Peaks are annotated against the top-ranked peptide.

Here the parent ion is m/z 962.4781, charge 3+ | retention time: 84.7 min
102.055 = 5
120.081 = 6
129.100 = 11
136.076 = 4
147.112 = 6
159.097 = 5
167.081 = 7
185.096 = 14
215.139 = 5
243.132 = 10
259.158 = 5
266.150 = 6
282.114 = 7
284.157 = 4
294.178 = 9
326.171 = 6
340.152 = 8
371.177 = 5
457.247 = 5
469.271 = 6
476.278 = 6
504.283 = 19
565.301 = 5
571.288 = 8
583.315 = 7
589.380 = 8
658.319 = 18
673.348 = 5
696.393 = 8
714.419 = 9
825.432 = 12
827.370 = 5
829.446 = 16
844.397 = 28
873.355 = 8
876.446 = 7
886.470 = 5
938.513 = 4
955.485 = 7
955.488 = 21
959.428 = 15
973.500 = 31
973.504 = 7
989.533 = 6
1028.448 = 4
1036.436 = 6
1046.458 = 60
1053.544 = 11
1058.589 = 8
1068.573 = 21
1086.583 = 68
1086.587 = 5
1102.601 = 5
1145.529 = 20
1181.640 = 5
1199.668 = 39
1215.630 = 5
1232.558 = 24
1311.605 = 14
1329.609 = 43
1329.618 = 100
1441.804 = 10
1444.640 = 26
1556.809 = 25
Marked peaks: 147.112 y1; 294.178 y2; 457.247 y3; 571.288 y4; 658.319 y5; 844.397 y6; 959.428 y7; 1046.458 y8; 1145.529 y9; 1232.558 y10; 1329.609 y11; 1444.640 y12; 504.283 b4; 714.419 b6; 829.446 b7; 886.470 b8; 973.500 b9; 1086.583 b10; 1199.668 b11; 1441.804 b13; 1556.809 b14; 827.370 y6-NH3; 1028.448 y8-H2O; 1311.605 y11-H2O; 955.488 b9-H2O; 1068.573 b10-H2O; 1058.589 a10; 215.139 internal IE-CO; 243.132 internal IE; 326.171 internal DLP; 102.055 immonium E; 120.081 immonium F; 136.076 immonium Y
Rank 1: KFDLPLDGSLIEIDPSVSDWSNYFK 0.99
PTMs: none
Chemical formula: C134H197N29O42
Monoisotopic mass: 2884.4171 Da
Mass error: -1.6 ppm
Neutral mass: 2884.412 Da
Stretches of unproven order: K1-L4, P5-L6, E12-I13

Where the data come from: Digest: trypsin.